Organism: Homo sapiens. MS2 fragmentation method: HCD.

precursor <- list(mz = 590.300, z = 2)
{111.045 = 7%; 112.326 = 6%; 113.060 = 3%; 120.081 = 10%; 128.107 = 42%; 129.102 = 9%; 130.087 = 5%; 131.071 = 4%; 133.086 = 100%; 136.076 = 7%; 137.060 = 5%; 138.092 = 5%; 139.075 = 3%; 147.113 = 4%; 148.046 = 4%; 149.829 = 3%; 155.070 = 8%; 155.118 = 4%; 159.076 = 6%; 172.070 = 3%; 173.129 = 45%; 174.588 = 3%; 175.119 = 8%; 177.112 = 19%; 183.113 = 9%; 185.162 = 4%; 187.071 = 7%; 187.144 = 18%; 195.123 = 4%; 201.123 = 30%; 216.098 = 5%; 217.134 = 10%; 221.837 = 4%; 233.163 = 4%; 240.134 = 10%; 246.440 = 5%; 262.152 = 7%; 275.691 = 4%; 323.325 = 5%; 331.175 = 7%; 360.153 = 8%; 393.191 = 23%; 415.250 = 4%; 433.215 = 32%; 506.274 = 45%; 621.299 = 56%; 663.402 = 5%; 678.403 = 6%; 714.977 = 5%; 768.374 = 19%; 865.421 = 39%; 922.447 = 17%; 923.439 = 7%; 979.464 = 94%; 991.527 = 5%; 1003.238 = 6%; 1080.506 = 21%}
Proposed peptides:
  VTGGPFDLMSR [0.90]
Elemental formula: C51H82N14O16S; Share of listed intensity explained: 58%; Source protein: Inositol monophosphatase 1 (IMPA1, P29218); Location: 238-248; Residues whose order the peaks leave open: none
Peak labels:
mz,ion
175.119,y1
262.152,y2
393.191,y3
506.274,y4
621.299,y5
768.374,y6
865.421,y7
433.215,y7(2+)
922.447,y8
979.464,y9
1080.506,y10
201.123,b2
183.113,b2-H2O
240.134,b3-H2O
173.129,a2
159.076,TG internal
216.098,TGG internal
360.153,PFD internal
120.081,imm F